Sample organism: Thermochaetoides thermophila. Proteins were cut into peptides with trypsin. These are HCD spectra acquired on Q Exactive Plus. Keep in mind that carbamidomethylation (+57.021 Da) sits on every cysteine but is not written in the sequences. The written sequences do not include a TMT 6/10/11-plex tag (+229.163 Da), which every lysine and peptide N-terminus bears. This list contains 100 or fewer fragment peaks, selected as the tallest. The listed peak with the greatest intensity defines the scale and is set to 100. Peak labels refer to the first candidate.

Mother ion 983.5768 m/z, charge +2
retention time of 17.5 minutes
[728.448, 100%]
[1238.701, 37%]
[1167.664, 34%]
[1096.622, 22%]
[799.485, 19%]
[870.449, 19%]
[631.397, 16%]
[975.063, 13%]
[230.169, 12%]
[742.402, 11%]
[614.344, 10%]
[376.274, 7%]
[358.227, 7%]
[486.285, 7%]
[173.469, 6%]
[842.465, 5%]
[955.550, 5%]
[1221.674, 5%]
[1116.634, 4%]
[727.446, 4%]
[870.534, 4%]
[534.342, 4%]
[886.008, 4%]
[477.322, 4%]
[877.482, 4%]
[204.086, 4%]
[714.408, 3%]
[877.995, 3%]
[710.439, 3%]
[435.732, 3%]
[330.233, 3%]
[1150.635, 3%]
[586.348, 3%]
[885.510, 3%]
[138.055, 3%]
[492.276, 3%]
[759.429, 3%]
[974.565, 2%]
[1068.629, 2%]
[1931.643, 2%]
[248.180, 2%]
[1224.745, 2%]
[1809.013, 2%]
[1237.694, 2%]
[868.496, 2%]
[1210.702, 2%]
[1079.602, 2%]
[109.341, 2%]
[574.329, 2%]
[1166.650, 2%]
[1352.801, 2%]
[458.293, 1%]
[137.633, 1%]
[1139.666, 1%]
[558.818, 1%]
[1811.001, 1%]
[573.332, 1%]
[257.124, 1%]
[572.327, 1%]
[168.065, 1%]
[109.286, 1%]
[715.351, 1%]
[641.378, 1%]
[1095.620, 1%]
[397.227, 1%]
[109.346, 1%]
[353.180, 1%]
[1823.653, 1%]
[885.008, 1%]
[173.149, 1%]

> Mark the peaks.
* 376.27 = y1 +K
* 477.32 = y2 +T
* 534.34 = y3 +G
* 631.40 = y4 +P
* 728.45 = y5 +P
* 799.49 = y6 +A
* 1224.75 = y10
* 1352.80 = y11 +Q
* 358.23 = b1 +Q
* 486.29 = b2 +Q
* 614.34 = b3 +Q
* 742.40 = b4 +Q
* 1096.62 = b7 +QLL
* 1167.66 = b8 +A
* 1238.70 = b9 +A
* 710.44 = y5-18
* 1079.60 = b7-17
* 1150.64 = b8-17
* 1221.67 = b9-17
* 330.23 = a1
* 458.29 = a2
* 586.35 = a3
* 714.41 = a4
* 1068.63 = a7
* 1139.67 = a8
* 1210.70 = a9
* 974.57 = prec-18^2+
* 975.06 = prec-17^2+
* 257.12 = int. QQ
* 353.18 = int. PPGT
* 230.17 = whole tag

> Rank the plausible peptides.
#1 QQQQQLLAAPPGTK (99%)

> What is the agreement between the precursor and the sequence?
Theoretical m/z = 983.5779, thus error = -1.1 ppm.

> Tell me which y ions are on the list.
y1, y2, y3, y4, y5, y6, y10 and y11.

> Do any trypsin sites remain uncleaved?
None were missed.